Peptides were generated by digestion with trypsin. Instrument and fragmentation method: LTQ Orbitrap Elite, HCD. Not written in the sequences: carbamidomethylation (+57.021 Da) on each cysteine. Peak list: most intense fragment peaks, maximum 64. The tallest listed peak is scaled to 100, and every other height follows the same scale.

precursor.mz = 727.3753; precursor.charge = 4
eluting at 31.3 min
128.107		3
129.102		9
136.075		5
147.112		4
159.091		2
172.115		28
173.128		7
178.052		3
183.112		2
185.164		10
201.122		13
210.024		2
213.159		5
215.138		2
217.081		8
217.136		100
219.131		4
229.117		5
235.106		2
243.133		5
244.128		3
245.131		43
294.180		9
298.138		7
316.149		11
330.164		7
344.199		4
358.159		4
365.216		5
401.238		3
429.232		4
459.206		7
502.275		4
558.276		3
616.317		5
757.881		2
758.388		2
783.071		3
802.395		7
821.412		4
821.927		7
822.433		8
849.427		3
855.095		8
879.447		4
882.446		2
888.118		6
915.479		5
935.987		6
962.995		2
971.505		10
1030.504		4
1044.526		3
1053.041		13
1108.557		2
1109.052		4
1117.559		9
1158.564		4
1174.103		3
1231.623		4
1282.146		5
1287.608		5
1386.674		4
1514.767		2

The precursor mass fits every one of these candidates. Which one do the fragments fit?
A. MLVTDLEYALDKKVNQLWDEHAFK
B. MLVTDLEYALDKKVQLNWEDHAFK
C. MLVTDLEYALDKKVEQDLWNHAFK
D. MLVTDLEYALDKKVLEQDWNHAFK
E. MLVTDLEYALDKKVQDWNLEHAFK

MLVTDLEYALDKKVEQDLWNHAFK (C).

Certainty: near certain
Explained peaks: 217.136 = a2, 245.131 = b2, 201.122 = internal VT, 1053.041 = b18²⁺, 316.149 = internal VTD, 185.164 = internal LV-CO, 971.505 = y16²⁺, 1117.559 = y18²⁺, 294.180 = y2, 129.102 = y1-H2O, 855.095 = y21³⁺, 822.433 = y13²⁺ isotope, 217.081 = internal TD, 459.206 = internal TDLE, 330.164 = internal TDL, 802.395 = b7, 298.138 = internal VTD-H2O, 821.927 = y13²⁺, 173.128 = internal VT-CO, 935.987 = y15²⁺, 888.118 = y22³⁺, 229.117 = internal DL, 243.133 = internal LE, 213.159 = internal LV, 365.216 = y3, 915.479 = y7, 136.075 = imm(Y), 616.317 = y5, 1287.608 = y10, 1282.146 = y21²⁺, 344.199 = b3, 1231.623 = y20²⁺, 358.159 = internal DLE, 879.447 = y14²⁺, 502.275 = y4, 147.112 = y1, 1109.052 = y18-NH3²⁺, 821.412 = y20³⁺, 429.232 = internal LVTD, 1030.504 = y8, 1386.674 = y11, 1158.564 = y9, 244.128 = internal DK, 1044.526 = b18-NH3²⁺, 1174.103 = y19²⁺, 783.071 = y19³⁺, 183.112 = y3²⁺, 758.388 = y12²⁺ isotope, 962.995 = y16-NH3²⁺, 235.106 = internal YA, 757.881 = y12²⁺, 1514.767 = y12, 1108.557 = y18-H2O²⁺, 215.138 = internal LE-CO, 159.091 = imm(W)